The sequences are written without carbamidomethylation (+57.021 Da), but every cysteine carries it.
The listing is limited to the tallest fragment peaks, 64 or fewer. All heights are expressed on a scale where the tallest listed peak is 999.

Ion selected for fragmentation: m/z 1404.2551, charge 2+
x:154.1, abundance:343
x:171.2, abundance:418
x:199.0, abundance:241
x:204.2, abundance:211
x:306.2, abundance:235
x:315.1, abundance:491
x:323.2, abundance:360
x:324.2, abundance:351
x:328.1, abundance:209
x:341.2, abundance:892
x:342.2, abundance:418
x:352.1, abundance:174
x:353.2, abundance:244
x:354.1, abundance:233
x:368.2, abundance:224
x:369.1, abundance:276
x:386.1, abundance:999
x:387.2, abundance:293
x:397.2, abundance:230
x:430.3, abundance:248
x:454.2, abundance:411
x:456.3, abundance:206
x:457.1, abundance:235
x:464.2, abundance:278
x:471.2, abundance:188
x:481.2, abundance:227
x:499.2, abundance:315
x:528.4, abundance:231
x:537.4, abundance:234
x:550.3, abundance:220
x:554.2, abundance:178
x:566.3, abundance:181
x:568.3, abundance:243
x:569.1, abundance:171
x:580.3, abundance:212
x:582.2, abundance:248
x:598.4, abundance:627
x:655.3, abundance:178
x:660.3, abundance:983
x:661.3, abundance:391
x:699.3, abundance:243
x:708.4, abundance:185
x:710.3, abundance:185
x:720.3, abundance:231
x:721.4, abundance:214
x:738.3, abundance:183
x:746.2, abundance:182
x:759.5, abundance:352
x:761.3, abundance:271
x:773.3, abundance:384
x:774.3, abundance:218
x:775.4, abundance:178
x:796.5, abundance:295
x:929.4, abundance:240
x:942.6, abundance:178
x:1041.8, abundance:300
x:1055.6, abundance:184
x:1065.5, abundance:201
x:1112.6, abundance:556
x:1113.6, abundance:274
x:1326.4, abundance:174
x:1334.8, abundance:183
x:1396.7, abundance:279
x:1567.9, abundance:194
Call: NTVAIVTDGSAVLGLGNLGPGGALPVMEGK, 90%
Calculated mass: 2806.4899 Da; Precursor mass error: +2.1 ppm; Cleavages seen: 11 of 29; Source protein: Malate dehydrogenase (Oxaloacetate decarboxylating) (Tery_3983, Q10XL6); Neutral mass: 2806.496 Da; Order not shown by the fragments: N1-V3, T7-L15, G16-L18, P20-A23, P25-V26, M27-E28, G29-K30
Fragment annotation: 199.0 -> b2-NH3 | 204.2 -> y2 | 315.1 -> b3 | 368.2 -> b4-H2O | 369.1 -> b4-NH3 | 386.1 -> b4 | 387.2 -> b4 13C | 464.2 -> y4 | 471.2 -> a5 | 481.2 -> b5-H2O | 499.2 -> b5 | 580.3 -> b6-H2O | 598.4 -> b6 | 660.3 -> y6 | 661.3 -> y6 13C | 699.3 -> b7 or y15++ | 773.3 -> y7 | 774.3 -> y7 13C | 796.5 -> b8-H2O | 1055.6 -> y11 | 1112.6 -> y12 | 1113.6 -> y12 13C | 1396.7 -> y15

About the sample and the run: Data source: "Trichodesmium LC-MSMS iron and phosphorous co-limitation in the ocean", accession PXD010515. Source organism: Trichodesmium erythraeum IMS101. Sample details: strain: IMS101. Digestion enzyme: trypsin. Acquisition was done on Orbitrap Fusion. MS2 resolution: low (0.5 m/z tolerance).